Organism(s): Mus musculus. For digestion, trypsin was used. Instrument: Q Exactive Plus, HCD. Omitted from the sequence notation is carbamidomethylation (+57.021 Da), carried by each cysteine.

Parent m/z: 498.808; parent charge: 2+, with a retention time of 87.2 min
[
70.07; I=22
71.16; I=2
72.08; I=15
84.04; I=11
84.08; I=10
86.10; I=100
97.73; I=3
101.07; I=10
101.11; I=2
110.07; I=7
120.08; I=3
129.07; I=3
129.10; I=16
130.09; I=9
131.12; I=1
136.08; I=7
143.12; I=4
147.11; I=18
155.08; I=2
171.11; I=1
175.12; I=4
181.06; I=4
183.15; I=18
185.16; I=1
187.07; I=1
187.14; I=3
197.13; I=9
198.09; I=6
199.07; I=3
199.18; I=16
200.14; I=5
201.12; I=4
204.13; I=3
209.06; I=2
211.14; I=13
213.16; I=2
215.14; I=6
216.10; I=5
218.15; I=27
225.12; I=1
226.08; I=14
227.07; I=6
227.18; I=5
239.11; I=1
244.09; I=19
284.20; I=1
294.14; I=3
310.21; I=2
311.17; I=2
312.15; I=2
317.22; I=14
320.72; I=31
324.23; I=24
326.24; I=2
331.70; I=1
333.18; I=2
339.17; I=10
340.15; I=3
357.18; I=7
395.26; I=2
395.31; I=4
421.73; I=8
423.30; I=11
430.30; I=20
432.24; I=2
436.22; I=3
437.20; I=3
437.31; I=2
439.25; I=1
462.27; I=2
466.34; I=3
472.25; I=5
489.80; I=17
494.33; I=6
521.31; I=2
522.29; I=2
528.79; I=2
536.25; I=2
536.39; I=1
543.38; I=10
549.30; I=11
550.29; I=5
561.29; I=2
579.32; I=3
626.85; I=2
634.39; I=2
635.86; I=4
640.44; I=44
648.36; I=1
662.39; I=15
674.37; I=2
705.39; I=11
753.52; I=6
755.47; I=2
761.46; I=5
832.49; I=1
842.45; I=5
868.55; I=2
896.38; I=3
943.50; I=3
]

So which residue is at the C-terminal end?
Lysine, symbol K.

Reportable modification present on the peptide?
No modifications to list.

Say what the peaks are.
147.11	y1 +K
218.15	y2 +A
317.22	y3 +V
430.30	y4 +L
543.38	y5 +I
640.44	y6 +P
320.72	y6²⁺
753.52	y7 +L
868.55	y8 +D
244.09	b2 +QD
357.18	b3 +L
129.10	y1-H2O
130.09	y1-NH3
200.14	y2-H2O
201.12	y2-NH3
226.08	b2-H2O
227.07	b2-NH3
339.17	b3-H2O
340.15	b3-NH3
436.22	b4-H2O
437.20	b4-NH3
549.30	b5-H2O
550.29	b5-NH3
662.39	b6-H2O
761.46	b7-H2O
832.49	b8-H2O
101.07	a1
216.10	a2
489.80	prec-H2O²⁺
143.12	internal VA-CO
171.11	internal VA
183.15	internal LP-CO
185.16	internal LV-CO
211.14	internal LP
213.16	internal LV
284.20	internal LVA
324.23	internal LPI
326.24	internal ILV
423.30	internal PILV
437.31	internal LPIL
439.25	internal DLPI
494.33	internal PILVA
70.07	immonium P
72.08	immonium V
84.04	immonium Q-NH3
84.08	immonium K-NH3
86.10	immonium L/I
101.11	immonium K

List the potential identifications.
QDLPILVAK
Estimated confidence: 99%
Apparently also in the isolation window: LILTLTHGSVVSTR (3+), giving y1 175.12, b2 227.18, y4 462.27, y6 648.36, y7 705.39, y8 842.45, y9 943.50